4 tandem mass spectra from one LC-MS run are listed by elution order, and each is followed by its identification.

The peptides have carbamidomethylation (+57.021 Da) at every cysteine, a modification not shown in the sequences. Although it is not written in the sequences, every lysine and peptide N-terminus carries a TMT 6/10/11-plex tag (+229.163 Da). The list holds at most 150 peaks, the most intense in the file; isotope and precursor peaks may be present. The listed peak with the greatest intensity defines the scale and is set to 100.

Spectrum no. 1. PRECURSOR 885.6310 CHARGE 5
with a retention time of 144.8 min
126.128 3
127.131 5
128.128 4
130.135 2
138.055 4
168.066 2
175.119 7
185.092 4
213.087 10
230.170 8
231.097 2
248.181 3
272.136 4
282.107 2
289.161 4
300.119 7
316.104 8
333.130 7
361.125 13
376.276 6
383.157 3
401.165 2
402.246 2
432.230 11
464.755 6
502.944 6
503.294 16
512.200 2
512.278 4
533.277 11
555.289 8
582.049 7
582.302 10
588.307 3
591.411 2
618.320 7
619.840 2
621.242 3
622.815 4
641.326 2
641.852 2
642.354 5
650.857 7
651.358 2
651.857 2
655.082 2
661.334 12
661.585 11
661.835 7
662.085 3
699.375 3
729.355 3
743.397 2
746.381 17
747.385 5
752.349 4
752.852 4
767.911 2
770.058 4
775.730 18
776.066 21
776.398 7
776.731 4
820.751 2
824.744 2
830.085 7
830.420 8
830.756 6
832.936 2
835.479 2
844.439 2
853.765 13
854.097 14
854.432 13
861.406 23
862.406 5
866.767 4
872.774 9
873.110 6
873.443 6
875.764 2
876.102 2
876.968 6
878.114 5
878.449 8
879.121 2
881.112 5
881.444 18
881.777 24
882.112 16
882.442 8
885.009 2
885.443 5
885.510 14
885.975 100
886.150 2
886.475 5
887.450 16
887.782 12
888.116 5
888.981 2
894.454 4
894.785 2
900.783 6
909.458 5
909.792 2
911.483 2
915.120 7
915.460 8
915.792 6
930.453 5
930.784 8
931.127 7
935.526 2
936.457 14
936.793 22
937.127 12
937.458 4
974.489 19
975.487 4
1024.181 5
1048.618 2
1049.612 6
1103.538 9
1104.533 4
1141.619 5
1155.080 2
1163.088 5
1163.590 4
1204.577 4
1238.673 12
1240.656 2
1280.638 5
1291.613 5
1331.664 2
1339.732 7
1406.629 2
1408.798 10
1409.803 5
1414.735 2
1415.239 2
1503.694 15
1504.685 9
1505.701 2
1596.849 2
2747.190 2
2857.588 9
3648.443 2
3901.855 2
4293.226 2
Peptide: EQGLRDIASTPHELYRNDYATM(+15.99)LPDSTEIDQDTINR at M+1
Reliability: high
Other possibilities: EQGLRDIASTPHELYRN(+0.98)DYATM(+15.99)LPDSTEIDQDTINR (very low)
Calculated mass: 4422.1237 Da
Explained intensity: 46%
Cleavages seen: 23 of 35
Annotation (first sequence):
175.12: y1
289.16: y2
402.25: y3
503.29: y4
618.32: y5
746.38: y6
861.41: y7
974.49: y8
1103.54: y9
1204.58: y10
1291.61: y11
1406.63: y12
1503.69: y13
752.35: y13 2+
464.76: b6 2+
650.86: b10 2+
767.91: b12 2+
512.28: b12 3+
555.29: b13 3+
888.98: b14 2+
1163.09: b18 2+
775.73: b18 3+
830.09: b19 3+
853.77: b20 3+
887.45: b21 3+
936.46: b22 3+
272.14: y2-NH3
729.36: y6-NH3
911.48: b6-NH3
641.85: b10-H2O 2+
185.09: PD-CO internal
213.09: PD internal
231.10: TE internal
282.11: PDS-H2O internal
300.12: PDS internal
401.17: PDST internal
230.17: cleaved tag
126.13: tag reporter
127.13: tag reporter
128.13: tag reporter
130.14: tag reporter
642.35: b10-H2O 2+ isotope
651.36: b10 2+ isotope
651.86: b10 2+ 2nd isotope
747.39: y6 isotope
752.85: y13 2+ isotope
776.07: b18 3+ isotope
776.40: b18 3+ 2nd isotope
776.73: b18 3+ 3rd isotope
830.42: b19 3+ isotope
830.76: b19 3+ 2nd isotope
854.10: b20 3+ isotope
854.43: b20 3+ 2nd isotope
862.41: y7 isotope
887.78: b21 3+ isotope
888.12: b21 3+ 2nd isotope
936.79: b22 3+ isotope
937.13: b22 3+ 2nd isotope
937.46: b22 3+ 3rd isotope
975.49: y8 isotope
1104.53: y9 isotope
1163.59: b18 2+ isotope
1504.69: y13 isotope
1505.70: y13 2nd isotope

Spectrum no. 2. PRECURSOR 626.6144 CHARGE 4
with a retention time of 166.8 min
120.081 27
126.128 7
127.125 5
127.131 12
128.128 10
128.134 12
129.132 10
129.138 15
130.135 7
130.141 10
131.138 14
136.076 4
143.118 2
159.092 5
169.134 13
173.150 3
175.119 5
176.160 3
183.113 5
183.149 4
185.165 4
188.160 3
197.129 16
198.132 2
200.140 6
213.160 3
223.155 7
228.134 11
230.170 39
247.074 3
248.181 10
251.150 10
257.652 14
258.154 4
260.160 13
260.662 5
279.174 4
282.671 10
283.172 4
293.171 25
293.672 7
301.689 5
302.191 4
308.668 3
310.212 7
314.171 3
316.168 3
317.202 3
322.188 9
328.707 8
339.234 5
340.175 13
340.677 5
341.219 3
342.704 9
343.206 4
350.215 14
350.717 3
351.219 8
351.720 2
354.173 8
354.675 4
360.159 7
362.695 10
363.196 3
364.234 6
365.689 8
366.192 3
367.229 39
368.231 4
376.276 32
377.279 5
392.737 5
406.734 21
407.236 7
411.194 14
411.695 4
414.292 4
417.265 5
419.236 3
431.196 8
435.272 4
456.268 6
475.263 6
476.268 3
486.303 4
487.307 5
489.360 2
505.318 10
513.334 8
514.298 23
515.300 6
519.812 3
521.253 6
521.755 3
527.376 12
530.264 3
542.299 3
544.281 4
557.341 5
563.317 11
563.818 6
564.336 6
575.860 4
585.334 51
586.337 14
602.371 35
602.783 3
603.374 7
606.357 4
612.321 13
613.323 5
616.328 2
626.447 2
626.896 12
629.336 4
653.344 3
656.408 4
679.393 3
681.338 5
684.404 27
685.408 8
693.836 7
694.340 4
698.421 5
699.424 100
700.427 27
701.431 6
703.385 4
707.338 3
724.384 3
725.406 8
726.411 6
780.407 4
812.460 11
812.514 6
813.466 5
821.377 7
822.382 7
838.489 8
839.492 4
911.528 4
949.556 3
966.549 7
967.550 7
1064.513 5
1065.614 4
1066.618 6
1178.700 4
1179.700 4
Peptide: HFAVQVVDMLALHLPPEK at M+1
Reliability: very high
Calculated mass: 2501.4234 Da
Explained intensity: 64%
Cleavages seen: 12 of 17
Annotation:
376.28: y1
505.32: y2
602.37: y3
301.69: y3 2+
699.42: y4
350.22: y4 2+
812.51: y5
564.34: y13 3+
367.23: b1
514.30: b2
257.65: b2 2+
585.33: b3
293.17: b3 2+
684.40: b4
342.70: b4 2+
812.46: b5
406.73: b5 2+
911.53: b6
456.27: b6 2+
563.32: b8 2+
487.31: y2-H2O
339.23: a1
486.30: a2
557.34: a3
656.41: a4
200.14: VQ-CO internal
223.16: LH-CO internal
228.13: VQ internal
247.07: DM internal
251.15: LH internal
314.17: VVD internal
316.17: MLA internal
322.19: ALH internal
360.16: DML internal
364.23: LHL internal
431.20: DMLA internal
435.27: LALH internal
120.08: immonium F
230.17: cleaved tag
126.13: tag reporter
127.13: tag reporter
127.13: tag reporter
128.13: tag reporter
128.13: tag reporter
129.13: tag reporter
129.14: tag reporter
130.14: tag reporter
130.14: tag reporter
131.14: tag reporter
258.15: b2 2+ isotope
293.67: b3 2+ isotope
302.19: y3 2+ isotope
343.21: b4 2+ isotope
350.72: y4 2+ isotope
368.23: b1 isotope
377.28: y1 isotope
407.24: b5 2+ isotope
515.30: b2 isotope
563.82: b8 2+ isotope
586.34: b3 isotope
603.37: y3 isotope
685.41: b4 isotope
700.43: y4 isotope
701.43: y4 2nd isotope
813.47: b5 isotope

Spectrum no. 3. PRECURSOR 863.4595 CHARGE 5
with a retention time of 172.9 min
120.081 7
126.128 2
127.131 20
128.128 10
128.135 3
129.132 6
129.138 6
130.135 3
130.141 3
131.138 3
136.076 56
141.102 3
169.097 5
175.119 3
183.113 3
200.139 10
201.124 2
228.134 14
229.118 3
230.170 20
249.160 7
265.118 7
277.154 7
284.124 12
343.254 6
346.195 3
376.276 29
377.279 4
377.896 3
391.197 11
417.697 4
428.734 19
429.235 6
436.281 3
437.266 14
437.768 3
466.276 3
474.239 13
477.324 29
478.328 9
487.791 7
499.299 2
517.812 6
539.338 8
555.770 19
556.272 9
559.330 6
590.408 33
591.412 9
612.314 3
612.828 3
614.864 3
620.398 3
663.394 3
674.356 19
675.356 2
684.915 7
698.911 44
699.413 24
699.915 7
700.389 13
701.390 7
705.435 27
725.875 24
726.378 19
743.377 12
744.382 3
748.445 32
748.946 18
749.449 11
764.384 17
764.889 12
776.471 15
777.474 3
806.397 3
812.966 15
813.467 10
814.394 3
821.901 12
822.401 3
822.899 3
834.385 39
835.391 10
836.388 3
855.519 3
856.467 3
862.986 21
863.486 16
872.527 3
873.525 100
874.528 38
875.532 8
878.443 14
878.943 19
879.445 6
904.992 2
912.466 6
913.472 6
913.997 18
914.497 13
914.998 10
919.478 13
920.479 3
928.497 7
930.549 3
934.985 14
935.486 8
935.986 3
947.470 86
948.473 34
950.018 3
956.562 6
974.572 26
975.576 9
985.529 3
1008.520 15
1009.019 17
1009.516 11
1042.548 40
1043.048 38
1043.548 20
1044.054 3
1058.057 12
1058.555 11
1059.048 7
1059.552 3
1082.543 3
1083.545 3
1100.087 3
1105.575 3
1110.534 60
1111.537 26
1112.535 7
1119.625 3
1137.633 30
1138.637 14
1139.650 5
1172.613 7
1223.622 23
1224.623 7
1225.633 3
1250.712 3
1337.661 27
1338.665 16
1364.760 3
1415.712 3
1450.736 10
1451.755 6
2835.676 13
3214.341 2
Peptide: LLASTRYPPPAVESDAADIVFLIDSSEGVRPDGFAHIR at M+2
Reliability: very high
Calculated mass: 4310.2538 Da
Explained intensity: 37%
Cleavages seen: 20 of 37
Annotation:
175.12: y1
700.39: y6
912.47: y8
612.83: y11 2+
764.38: y14 2+
821.90: y15 2+
878.44: y16 2+
934.99: y17 2+
1008.52: y18 2+
1058.06: y19 2+
343.25: b1
436.28: b6 2+
517.81: b7 2+
614.86: b9 2+
663.39: b10 2+
698.91: b11 2+
748.45: b12 2+
812.97: b13 2+
914.00: b15 2+
1042.55: b18 2+
1105.58: y20-H2O 2+
904.99: b15-H2O 2+
429.24: LIDS internal
120.08: immonium F
136.08: immonium Y
230.17: cleaved tag
126.13: tag reporter
127.13: tag reporter
128.13: tag reporter
128.14: tag reporter
129.13: tag reporter
129.14: tag reporter
130.14: tag reporter
130.14: tag reporter
131.14: tag reporter
699.41: b11 2+ isotope
699.92: b11 2+ 2nd isotope
701.39: y6 isotope
748.95: b12 2+ isotope
749.45: b12 2+ 2nd isotope
764.89: y14 2+ isotope
813.47: b13 2+ isotope
822.40: y15 2+ isotope
822.90: y15 2+ 2nd isotope
878.94: y16 2+ isotope
879.45: y16 2+ 2nd isotope
913.47: y8 isotope
914.50: b15 2+ isotope
915.00: b15 2+ 2nd isotope
935.49: y17 2+ isotope
935.99: y17 2+ 2nd isotope
1009.02: y18 2+ isotope
1009.52: y18 2+ 2nd isotope
1043.05: b18 2+ isotope
1043.55: b18 2+ 2nd isotope
1044.05: b18 2+ 3rd isotope
1058.56: y19 2+ isotope

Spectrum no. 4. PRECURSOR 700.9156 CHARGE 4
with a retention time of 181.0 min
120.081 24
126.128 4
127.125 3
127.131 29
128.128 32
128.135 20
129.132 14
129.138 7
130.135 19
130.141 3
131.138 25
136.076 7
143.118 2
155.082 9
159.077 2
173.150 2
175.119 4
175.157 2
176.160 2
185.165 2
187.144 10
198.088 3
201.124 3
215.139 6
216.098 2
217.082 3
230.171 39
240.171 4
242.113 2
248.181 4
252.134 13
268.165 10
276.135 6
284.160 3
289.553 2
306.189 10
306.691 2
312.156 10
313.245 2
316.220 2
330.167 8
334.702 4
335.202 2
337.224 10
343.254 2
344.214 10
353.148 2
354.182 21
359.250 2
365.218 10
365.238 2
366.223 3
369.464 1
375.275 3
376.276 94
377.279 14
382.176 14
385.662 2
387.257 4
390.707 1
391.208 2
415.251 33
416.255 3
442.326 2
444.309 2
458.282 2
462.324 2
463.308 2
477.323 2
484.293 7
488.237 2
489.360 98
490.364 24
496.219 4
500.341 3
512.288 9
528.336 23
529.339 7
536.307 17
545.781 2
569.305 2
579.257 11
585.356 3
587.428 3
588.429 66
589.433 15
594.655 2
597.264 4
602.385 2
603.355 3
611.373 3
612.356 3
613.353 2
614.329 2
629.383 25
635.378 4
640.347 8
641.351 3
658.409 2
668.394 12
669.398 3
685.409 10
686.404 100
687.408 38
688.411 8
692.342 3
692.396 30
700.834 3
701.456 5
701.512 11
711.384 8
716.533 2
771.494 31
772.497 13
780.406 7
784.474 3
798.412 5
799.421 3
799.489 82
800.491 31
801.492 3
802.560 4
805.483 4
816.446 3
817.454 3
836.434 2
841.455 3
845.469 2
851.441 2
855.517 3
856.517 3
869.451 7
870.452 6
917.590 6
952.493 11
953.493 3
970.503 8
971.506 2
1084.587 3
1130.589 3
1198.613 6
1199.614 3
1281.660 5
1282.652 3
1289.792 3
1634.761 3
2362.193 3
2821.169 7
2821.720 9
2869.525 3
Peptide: NALTGLPPGLFQASATLDTLVLK at M+2
Reliability: high
Other possibilities: NALTGLPPGLFQ(+0.98)ASATLDTLVLK at M+1 (very low)
Calculated mass: 2797.6359 Da
Explained intensity: 73%
Cleavages seen: 12 of 22
Annotation (first sequence):
376.28: y1
489.36: y2
588.43: y3
802.56: y5
917.59: y6
1289.79: y10
344.21: b1
415.25: b2
528.34: b3
629.38: b4
686.40: b5
799.49: b6
359.25: y1-NH3
611.37: b4-H2O
612.36: b4-NH3
668.39: b5-H2O
316.22: a1
387.26: a2
500.34: a3
658.41: a5
771.49: a6
155.08: PG internal
159.08: TG internal
187.14: LT-CO internal
215.14: LT internal
217.08: DT internal
252.13: PPG internal
268.17: GLP internal
276.14: FQ internal
312.16: TLD-H2O internal
330.17: TLD internal
365.22: GLPP internal
512.29: PPGLF internal
614.33: PGLFQA internal
640.35: PPGLFQ internal
120.08: immonium F
230.17: cleaved tag
126.13: tag reporter
127.13: tag reporter
127.13: tag reporter
128.13: tag reporter
128.14: tag reporter
129.13: tag reporter
129.14: tag reporter
130.14: tag reporter
130.14: tag reporter
131.14: tag reporter
366.22: GLPP internal isotope
377.28: y1 isotope
416.26: b2 isotope
490.36: y2 isotope
529.34: b3 isotope
589.43: y3 isotope
641.35: PPGLFQ internal isotope
669.40: b5-H2O isotope
687.41: b5 isotope
688.41: b5 2nd isotope
772.50: a6 isotope
800.49: b6 isotope
801.49: b6 2nd isotope

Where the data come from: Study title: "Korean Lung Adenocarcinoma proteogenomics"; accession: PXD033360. Taxon: Homo sapiens. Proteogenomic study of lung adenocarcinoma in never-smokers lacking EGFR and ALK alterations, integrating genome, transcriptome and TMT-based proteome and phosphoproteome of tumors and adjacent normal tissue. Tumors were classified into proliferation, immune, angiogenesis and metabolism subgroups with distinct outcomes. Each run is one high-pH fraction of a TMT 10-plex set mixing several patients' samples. Conditions of this sample: material: lung tissue; clinical group: never-smoker lung adenocarcinoma without EGFR or ALK alteration; extract: tryptic peptides, high-pH reversed-phase fraction, global proteome; fraction: 22. For digestion, trypsin was used. MS/MS on Q Exactive, fragmentation by HCD.